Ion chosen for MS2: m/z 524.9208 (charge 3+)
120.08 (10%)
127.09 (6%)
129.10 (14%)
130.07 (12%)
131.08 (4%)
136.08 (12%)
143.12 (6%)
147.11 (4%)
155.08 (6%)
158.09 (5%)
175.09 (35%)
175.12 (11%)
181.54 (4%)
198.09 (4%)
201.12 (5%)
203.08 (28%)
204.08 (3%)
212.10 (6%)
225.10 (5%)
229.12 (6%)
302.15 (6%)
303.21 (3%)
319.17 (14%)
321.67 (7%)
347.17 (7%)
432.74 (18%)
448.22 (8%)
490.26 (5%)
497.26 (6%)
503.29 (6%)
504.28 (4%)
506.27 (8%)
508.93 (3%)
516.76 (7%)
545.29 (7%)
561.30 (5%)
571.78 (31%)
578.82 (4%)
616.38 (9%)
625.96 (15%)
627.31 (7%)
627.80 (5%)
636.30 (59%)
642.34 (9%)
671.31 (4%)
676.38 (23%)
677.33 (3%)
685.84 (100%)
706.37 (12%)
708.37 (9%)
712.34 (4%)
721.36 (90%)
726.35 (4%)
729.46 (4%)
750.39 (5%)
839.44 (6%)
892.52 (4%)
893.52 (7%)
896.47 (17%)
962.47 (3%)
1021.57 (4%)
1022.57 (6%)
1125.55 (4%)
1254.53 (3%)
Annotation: 175.12: y1, 319.17: y3, 448.22: y4, 561.30: y5, 708.37: y6, 432.74: y7 2+, 490.26: y8 2+, 571.78: y9 2+, 636.30: y10 2+, 685.84: y11 2+, 721.36: y12 2+, 203.08: b2, 302.15: b3, 1125.55: b9, 627.80: b10 2+, 671.31: b11 2+, 158.09: y1-NH3, 962.47: y8-NH3, 627.31: y10-H2O 2+, 677.33: y11-NH3 2+, 175.09: a2, 120.08: Imm-F, 136.08: Imm-Y
Sequences that fit:
- MAVEYDRFIESGR, secure
Modifications: none; Monoisotopic mass: 1571.7402 Da; Error: +0.2 ppm; Species: Homo sapiens

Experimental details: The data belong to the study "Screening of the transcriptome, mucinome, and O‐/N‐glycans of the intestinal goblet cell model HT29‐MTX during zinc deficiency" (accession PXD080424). The sample under study is from Homo sapiens. Proteins were subjected to digestion with trypsin. MS/MS on Orbitrap Eclipse, fragmentation by HCD.